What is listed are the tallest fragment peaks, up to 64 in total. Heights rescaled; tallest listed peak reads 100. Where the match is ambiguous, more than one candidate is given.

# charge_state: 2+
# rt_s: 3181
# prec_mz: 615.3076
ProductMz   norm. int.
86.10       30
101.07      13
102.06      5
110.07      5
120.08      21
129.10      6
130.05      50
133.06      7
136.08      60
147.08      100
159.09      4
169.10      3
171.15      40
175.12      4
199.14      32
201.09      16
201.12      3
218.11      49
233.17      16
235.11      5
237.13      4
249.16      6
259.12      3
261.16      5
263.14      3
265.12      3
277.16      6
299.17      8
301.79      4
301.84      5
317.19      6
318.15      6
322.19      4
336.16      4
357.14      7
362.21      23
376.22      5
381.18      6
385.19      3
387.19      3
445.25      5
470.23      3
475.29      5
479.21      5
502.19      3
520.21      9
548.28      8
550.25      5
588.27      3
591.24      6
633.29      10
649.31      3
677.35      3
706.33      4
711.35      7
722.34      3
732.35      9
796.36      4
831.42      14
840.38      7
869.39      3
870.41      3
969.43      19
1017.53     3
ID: VVYLSDATYAQ
P(correct): 99%
PTMs: none
Elemental formula: C56H84N12O19
Share of listed intensity explained: 68%
Measured neutral mass: 1228.601 Da
Ions assigned:
- 86.10: immonium L/I
- 101.07: immonium Q
- 130.05: y1-NH3
- 136.08: immonium Y
- 147.08: y1
- 171.15: a2
- 199.14: b2
- 201.09: y2-NH3
- 201.12: int. LS
- 218.11: y2
- 235.11: int. YA
- 237.13: int. TY-CO
- 249.16: int. YL-CO
- 263.14: int. VY
- 265.12: int. TY
- 277.16: int. YL
- 318.15: int. ATY-H2O
- 336.16: int. ATY
- 362.21: b3
- 376.22: int. VYL
- 381.18: y3
- 387.19: int. LSDA
- 475.29: b4
- 479.21: int. YLSD
- 677.35: b6
- 831.42: b8-H2O

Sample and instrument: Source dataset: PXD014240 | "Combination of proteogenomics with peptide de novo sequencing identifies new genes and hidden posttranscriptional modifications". The biological material was derived from Sordaria macrospora. Enzyme used for proteolysis: trypsin.